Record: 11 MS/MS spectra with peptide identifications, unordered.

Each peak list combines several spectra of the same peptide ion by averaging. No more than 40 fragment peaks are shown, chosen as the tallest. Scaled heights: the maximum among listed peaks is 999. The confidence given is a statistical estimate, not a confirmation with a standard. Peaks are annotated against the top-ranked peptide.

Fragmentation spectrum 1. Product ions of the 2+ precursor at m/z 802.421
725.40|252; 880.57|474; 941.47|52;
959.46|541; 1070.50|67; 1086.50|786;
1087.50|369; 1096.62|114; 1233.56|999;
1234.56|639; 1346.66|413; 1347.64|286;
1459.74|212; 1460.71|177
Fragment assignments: 1086.50 -> y9, 1233.56 -> y10 +F, 1346.66 -> y11 +I, 880.57 -> b6, 941.47 -> y8-NH3, 1096.62 -> b8-H2O, 1087.50 -> y9+i, 1234.56 -> y10+i, 1347.64 -> y11+i
Candidate: (+144.10)-LIFQYASFNNSR 0.90

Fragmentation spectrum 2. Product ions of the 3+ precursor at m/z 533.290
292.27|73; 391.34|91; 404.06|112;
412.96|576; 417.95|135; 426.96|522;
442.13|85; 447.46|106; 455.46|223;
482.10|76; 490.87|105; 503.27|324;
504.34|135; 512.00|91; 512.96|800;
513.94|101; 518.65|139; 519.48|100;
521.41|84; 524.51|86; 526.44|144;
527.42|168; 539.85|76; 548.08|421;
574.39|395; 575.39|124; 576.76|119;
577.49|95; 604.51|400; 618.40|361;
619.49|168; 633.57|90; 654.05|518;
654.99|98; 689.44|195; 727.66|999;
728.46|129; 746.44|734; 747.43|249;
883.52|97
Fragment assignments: 503.27 -> y5, 574.39 -> y6 +A, 689.44 -> y7 +D, 746.44 -> y8 +G, 883.52 -> y9 +H, 442.13 -> y9^2, 490.87 -> y10^2 +P, 548.08 -> y12^2 +GG, 604.51 -> y13^2 +I, 654.05 -> y14^2 +V, 292.27 -> b1 +(+144.10)-F, 391.34 -> b2 +V, 618.40 -> b5 +IGG, 426.96 -> b7^2 +PH, 455.46 -> b8^2 +G, 512.96 -> b9^2 +D, 576.76 -> b11^2 +AG, 633.57 -> b12^2 +L, 417.95 -> b7-H2O^2, 527.42 -> precursor-H2O^3, 575.39 -> y6+i, 619.49 -> b5+i, 747.43 -> y8+i
Candidate: (+144.10)-FVIGGPHGDAGLTGR 0.99

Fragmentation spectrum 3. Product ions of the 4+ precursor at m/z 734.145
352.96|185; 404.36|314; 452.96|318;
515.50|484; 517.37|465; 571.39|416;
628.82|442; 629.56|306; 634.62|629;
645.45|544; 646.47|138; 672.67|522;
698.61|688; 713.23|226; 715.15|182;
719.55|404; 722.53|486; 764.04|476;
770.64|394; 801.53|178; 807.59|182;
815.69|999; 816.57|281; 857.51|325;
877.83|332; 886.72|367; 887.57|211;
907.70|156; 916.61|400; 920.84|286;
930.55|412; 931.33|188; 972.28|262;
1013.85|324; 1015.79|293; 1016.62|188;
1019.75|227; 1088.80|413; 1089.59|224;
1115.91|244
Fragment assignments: 404.36 -> y4, 517.37 -> y5 +I, 645.45 -> y6 +Q, 972.28 -> y15^2, 1015.79 -> y16^2 +S, 1115.91 -> y18^2 +AE, 352.96 -> b4^2, 452.96 -> b6^2 +AE, 634.62 -> b9^2 +SLY, 698.61 -> b10^2 +Q, 1088.80 -> b15^2, 764.04 -> b16^3 +L, 920.84 -> b21^3, 877.83 -> b12^2 or b19^3, 646.47 -> y6+i
Candidate: (+144.10)-SK(+144.10)AEAESLYQSK(+144.10)YEELQITAGR 0.99

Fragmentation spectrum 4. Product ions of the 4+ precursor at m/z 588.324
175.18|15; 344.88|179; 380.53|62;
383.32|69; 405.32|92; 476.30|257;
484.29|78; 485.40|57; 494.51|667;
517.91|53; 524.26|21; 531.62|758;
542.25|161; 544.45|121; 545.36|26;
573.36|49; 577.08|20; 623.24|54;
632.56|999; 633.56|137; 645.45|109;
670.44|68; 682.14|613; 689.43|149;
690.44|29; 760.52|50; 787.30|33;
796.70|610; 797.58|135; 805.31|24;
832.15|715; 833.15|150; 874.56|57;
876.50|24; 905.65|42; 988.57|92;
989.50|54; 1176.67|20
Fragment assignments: 175.18 -> y1 +R, 383.32 -> y3 +AH, 484.29 -> y4 +T, 380.53 -> y7^2 +AFG, 874.56 -> y8 +D, 988.57 -> y9 +N, 544.45 -> y10^2 +V, 645.45 -> y18^3, 494.51 -> b7^2, 632.56 -> b9^2 +LY, 682.14 -> b10^2 +V, 796.70 -> b12^2 +ND, 905.65 -> b14^2 +AF, 524.26 -> y5-NH3, 344.88 -> b4^2 or y6^2, 832.15 -> y15^2 or b13^2, 989.50 -> y9+i
Candidate: (+144.10)-K(+144.10)LASLADLYVNDAFGTAHR 0.99

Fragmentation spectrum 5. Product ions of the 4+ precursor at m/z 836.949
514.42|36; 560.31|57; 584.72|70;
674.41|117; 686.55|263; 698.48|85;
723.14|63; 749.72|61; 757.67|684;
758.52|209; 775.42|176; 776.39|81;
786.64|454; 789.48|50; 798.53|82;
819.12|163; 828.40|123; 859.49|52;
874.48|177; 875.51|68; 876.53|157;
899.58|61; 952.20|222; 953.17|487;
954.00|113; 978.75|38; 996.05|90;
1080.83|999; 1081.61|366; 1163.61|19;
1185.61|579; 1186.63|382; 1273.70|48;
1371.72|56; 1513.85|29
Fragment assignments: 560.31 -> y5, 674.41 -> y6 +N, 775.42 -> y7 +T, 874.48 -> y8 +V, 1185.61 -> y11 +PTI, 786.64 -> y14^2 +GGK(+144.10), 952.20 -> y17^2 +AME, 798.53 -> b7, 899.58 -> b8 +T, 1371.72 -> b13, 686.55 -> b13^2, 1513.85 -> b15 +AA, 757.67 -> b15^2, 1080.83 -> b20^2, 978.75 -> y18-H2O^2, 776.39 -> y7+i, 875.51 -> y8+i, 1186.63 -> y11+i
Candidate: (+144.10)-VVGIDLGTTNSAVAAMEGGK(+144.10)PTIVTNAEGQR 0.90

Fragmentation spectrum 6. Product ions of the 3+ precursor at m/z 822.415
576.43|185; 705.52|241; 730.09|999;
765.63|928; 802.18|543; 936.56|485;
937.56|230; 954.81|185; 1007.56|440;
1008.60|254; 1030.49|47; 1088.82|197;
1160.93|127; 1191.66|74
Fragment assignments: 576.43 -> y3 +VWK(+144.10), 705.52 -> y4 +E, 936.56 -> y6 +AC(+57.02), 1007.56 -> y7 +A, 1191.66 -> y9 +LA, 730.09 -> b10^2, 765.63 -> b11^2 +A, 1030.49 -> b6-H2O, 937.56 -> y6+i, 1008.60 -> y7+i
Candidate: (+144.10)-E(-18.01)AC(+57.02)K(+144.10)W(+15.99)SPELAAAC(+57.02)EVWK(+144.10) 0.90

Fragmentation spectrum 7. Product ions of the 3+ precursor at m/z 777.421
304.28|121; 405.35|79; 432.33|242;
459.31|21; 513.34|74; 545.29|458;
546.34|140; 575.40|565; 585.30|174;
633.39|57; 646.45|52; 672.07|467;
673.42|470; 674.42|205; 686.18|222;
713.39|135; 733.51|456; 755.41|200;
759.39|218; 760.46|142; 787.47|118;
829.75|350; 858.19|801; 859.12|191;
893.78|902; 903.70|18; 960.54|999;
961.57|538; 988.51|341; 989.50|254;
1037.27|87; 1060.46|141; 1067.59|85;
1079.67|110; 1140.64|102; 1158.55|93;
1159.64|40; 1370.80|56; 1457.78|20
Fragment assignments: 304.28 -> y2 +ER, 432.33 -> y3 +Q, 545.29 -> y4 +L, 673.42 -> y6 +GA, 988.51 -> y9 +SDL, 1370.80 -> y13, 686.18 -> y13^2, 1037.27 -> y20^2, 513.34 -> b4, 960.54 -> b8, 1158.55 -> b10 +PT, 672.07 -> b12^2 +LA, 829.75 -> b15^2 +SDL, 858.19 -> b16^2 +G, 893.78 -> b17^2 +A, 1140.64 -> b10-H2O, 546.34 -> y4+i, 674.42 -> y6+i, 961.57 -> b8+i, 989.50 -> y9+i, 1159.64 -> b10+i
Candidate: (+144.10)-IPSAVGYQPTLASDLGALQER 0.90

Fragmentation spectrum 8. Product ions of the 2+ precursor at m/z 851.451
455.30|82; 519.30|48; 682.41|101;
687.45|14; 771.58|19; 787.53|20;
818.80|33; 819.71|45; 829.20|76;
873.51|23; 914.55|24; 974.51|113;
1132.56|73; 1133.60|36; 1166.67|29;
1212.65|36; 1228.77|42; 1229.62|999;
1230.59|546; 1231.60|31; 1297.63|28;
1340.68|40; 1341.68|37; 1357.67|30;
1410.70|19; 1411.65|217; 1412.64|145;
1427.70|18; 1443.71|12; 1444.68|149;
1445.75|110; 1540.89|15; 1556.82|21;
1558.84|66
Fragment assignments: 519.30 -> y3 +LDK(+144.10), 682.41 -> y4 +Y, 974.51 -> y6 +YE, 1132.56 -> y8 +GT, 1229.62 -> y9 +P, 1357.67 -> y10 +Q, 1444.68 -> y11 +S, 1411.65 -> b11, 1212.65 -> y9-NH3, 1340.68 -> y10-NH3, 1427.70 -> y11-NH3, 455.30 -> b3-H2O, 873.51 -> b7-H2O, 1166.67 -> b9-NH3, 1133.60 -> y8+i, 1230.59 -> y9+i, 1341.68 -> y10-NH3+i, 1412.64 -> b11+i, 1445.75 -> y11+i
Candidate: (+144.10)-LSQPGTYEYLDK(+144.10) 0.99

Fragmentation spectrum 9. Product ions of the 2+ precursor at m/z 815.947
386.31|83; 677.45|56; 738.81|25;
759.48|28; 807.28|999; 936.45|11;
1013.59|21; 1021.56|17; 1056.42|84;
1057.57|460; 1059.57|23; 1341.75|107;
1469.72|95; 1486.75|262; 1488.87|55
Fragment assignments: 1057.57 -> y8, 386.31 -> b2 +(+144.10)-QI, 1056.42 -> b8, 1341.75 -> y11-NH3, 807.28 -> precursor-H2O^2
Candidate: (+144.10)-QIGMFSFTGLNK(+144.10) 0.90

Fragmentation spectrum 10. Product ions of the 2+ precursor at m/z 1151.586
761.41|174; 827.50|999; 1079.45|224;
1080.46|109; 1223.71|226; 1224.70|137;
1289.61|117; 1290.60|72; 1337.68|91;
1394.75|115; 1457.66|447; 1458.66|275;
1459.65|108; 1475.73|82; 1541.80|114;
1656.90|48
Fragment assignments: 827.50 -> y9, 1223.71 -> y13, 1337.68 -> y14 +N, 1394.75 -> y15 +G, 1541.80 -> y16 +M(+15.99), 1656.90 -> y17 +D, 761.41 -> b6, 1079.45 -> b9 +M(+15.99)GN, 1289.61 -> b11 +PL, 1475.73 -> b13 +SV, 1457.66 -> b13-H2O, 1080.46 -> b9+i, 1224.70 -> y13+i, 1290.60 -> b11+i
Candidate: (+144.10)-GMDVVDM(+15.99)GNPLSVPVGGATLGR 0.90

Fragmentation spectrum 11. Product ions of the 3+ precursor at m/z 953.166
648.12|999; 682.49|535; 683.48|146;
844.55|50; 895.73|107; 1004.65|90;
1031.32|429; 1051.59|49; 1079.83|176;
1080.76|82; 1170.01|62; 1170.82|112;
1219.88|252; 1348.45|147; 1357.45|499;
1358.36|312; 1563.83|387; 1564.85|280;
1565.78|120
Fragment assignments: 682.49 -> y4, 648.12 -> y9^2, 844.55 -> b6, 1563.83 -> b13, 895.73 -> b15^2 +LL, 1031.32 -> b17^2 +RD, 1170.01 -> b19^2 +DY, 1219.88 -> b20^2 +V, 1051.59 -> y7-NH3, 1079.83 -> b18-H2O^2, 1004.65 -> a8, 683.48 -> y4+i, 1564.85 -> b13+i
Candidate: (+144.10)-LEGDRESTLGFVDLLRDDYVEK(+144.10) 0.90

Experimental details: Taxonomy: Arabidopsis thaliana. These are CID spectra. Fragment masses are of low resolution, good to about 0.5 m/z.